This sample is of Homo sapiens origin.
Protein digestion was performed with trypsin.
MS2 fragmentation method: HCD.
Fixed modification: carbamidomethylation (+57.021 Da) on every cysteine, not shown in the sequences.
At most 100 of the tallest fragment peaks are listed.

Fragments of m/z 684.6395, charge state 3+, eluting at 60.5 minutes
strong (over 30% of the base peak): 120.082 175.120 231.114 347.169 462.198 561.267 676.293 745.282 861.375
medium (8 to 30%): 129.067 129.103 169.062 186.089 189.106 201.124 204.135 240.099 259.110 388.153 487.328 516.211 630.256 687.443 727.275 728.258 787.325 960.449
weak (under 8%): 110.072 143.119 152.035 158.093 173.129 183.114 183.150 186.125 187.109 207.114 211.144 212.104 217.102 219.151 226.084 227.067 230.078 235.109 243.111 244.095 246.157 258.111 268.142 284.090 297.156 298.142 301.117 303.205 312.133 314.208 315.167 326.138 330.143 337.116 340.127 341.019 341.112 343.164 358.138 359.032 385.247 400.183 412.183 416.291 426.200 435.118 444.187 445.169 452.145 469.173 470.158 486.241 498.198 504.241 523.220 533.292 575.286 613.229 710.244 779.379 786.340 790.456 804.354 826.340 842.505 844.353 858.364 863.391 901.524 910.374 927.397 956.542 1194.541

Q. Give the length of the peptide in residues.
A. Length: 18 residues.

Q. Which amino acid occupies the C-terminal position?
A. That is arginine (R).

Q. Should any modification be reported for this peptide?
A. Yes, it carries cyclisation to pyroglutamate on the N-terminus.

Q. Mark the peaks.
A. 175.120 = y1, 347.169 = y3, 462.198 = y4, 561.267 = y5, 676.293 = y6, 804.354 = y7, 861.375 = y8, 960.449 = y9, 1194.541 = y11, 259.110 = b2, 388.153 = b3, 516.211 = b4, 630.256 = b5, 745.282 = b6, 858.364 = b7, 158.093 = y1-NH3, 330.143 = y3-NH3, 444.187 = y4-H2O, 445.169 = y4-NH3, 786.340 = y7-H2O, 787.325 = y7-NH3, 844.353 = y8-NH3, 498.198 = b4-H2O, 613.229 = b5-NH3, 727.275 = b6-H2O, 728.258 = b6-NH3, 927.397 = b8-H2O, 231.114 = a2, 173.129 = internal-LS-CO, 183.114 = internal-LS-H2O, 186.089 = internal-GQ, 201.124 = internal-LS, 207.114 = internal-SF-CO, 230.078 = internal-ND, 235.109 = internal-SF, 240.099 = internal-EQ-H2O, 243.111 = internal-QN, 244.095 = internal-QD, 258.111 = internal-EQ, 301.117 = internal-GQD, 343.164 = internal-NDL, 358.138 = internal-QND, 400.183 = internal-VGQD, 120.082 = immonium F

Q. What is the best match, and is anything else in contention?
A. (-17.03)-QFEQNDLSFVGQDVDGDR
ID confidence: high

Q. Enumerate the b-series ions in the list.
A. b2, b3, b4, b5, b6 and b7.

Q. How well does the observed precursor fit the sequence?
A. Error in ppm: +4.8 (calculated m/z 684.6362).